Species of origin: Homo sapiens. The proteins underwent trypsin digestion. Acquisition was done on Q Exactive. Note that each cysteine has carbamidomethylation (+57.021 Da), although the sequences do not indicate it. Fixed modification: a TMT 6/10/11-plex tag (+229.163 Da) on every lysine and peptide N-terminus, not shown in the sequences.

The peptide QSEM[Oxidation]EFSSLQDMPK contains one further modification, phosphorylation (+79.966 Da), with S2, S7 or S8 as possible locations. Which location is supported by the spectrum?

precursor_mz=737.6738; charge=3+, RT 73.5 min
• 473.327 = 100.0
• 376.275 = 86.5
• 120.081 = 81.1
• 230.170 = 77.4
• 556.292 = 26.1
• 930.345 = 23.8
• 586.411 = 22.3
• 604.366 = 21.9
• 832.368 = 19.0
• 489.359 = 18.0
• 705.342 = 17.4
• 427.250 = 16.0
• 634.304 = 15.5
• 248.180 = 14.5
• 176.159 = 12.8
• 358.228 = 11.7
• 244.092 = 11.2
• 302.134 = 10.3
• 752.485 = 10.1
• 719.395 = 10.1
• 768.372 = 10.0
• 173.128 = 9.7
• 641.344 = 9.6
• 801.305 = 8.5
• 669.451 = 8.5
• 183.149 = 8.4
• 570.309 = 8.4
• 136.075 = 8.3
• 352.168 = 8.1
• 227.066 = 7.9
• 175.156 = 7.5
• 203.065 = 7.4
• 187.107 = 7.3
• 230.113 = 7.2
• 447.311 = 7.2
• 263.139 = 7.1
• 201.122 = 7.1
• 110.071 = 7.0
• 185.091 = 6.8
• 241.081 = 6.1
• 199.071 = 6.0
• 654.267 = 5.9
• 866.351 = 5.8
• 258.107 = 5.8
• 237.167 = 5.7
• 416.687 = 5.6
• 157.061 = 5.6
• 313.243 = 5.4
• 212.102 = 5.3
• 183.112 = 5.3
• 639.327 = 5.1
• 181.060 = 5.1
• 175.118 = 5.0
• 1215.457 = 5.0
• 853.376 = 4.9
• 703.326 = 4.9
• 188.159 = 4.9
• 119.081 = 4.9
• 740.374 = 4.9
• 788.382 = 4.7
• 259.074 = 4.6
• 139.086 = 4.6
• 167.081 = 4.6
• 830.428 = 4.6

The modified residue is S2: QS[Phospho]EM[Oxidation]EFSSLQDMPK. It is S2, and not S7, that fits b3 at 654.267, b4 at 801.305 and b5 at 930.345. A modification at S2 accounts for b3 at 654.267, b4 at 801.305 and b5 at 930.345, whereas one at S8 does not.

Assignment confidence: high, 99%
Ions assigned:
* 120.081 = immonium F
* 173.128 = internal SL-CO
* 183.112 = internal SL-H2O
* 201.122 = internal SL
* 230.170 = cleaved tag
* 237.167 = y2++
* 244.092 = internal QD
* 358.228 = b1
* 376.275 = y1
* 427.250 = b2-H3PO4
* 473.327 = y2
* 556.292 = b3-H3PO4
* 604.366 = y3
* 654.267 = b3
* 703.326 = b4-H3PO4
* 719.395 = y4
* 801.305 = b4
* 830.428 = y5-NH3
* 832.368 = b5-H3PO4
* 866.351 = b5-CH4SO
* 930.345 = b5